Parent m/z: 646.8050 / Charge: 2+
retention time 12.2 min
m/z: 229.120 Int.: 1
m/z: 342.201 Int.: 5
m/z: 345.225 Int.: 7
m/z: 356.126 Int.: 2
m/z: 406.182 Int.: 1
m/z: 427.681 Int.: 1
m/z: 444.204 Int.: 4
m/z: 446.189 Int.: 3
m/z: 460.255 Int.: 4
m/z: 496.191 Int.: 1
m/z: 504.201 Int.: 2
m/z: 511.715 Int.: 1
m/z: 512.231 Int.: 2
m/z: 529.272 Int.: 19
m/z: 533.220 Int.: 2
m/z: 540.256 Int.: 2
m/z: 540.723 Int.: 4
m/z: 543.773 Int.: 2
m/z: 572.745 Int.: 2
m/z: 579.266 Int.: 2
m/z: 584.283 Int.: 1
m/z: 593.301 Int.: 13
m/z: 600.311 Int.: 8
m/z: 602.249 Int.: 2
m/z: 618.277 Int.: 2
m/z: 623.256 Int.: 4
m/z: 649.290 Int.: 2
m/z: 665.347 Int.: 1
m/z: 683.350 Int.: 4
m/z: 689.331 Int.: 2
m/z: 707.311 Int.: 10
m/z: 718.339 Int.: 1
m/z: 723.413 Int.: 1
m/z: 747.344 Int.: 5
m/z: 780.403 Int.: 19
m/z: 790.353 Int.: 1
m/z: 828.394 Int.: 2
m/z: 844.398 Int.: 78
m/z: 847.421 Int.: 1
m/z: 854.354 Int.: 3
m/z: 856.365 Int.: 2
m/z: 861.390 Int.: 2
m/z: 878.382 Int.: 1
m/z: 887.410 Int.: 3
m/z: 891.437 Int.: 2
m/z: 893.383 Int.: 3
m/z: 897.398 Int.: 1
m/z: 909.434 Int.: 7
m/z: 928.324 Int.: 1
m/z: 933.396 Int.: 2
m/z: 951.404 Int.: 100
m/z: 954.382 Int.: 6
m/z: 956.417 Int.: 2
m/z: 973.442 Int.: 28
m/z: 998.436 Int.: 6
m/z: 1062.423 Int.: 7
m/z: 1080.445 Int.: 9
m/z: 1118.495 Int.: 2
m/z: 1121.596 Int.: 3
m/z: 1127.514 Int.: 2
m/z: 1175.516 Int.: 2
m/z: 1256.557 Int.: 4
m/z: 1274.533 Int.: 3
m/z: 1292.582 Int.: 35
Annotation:
b3	342.201
y3	345.225
y7++	427.681
y4	460.255
y9++	540.723
b5-H2O	584.283
y7	854.354
y8-H2O	933.396
y8	951.404
y9-H2O	1062.423
y9	1080.445
b10	1118.495
y10-H2O	1175.516
Peptide call: VIEPM[Dioxidation]AC[Carbamidomethyl]DGLR (confidence 90%)
Modified residues: dioxidation on M5 and carbamidomethylation on C7; Chemical formula: C52H89N15O19S2; Calculated monoisotopic mass: 1291.5901 Da; Precursor mass error: +4.2 ppm; Intensity explained: 32%; From protein: Plasma membrane calcium-transporting ATPase 2 (Atp2b2, Q9R0K7); Taxon: Mus musculus; Residues the ladder does not order: V1-I2, M5-C7, G9-L10

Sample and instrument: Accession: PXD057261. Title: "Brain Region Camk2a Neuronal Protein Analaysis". The sample comes from Mus musculus. Experimental condition: extract: BONCAT-labelled protein enrichment (DBCO beads). The digest was prepared with trypsin. The peptides were measured on timsTOF Pro.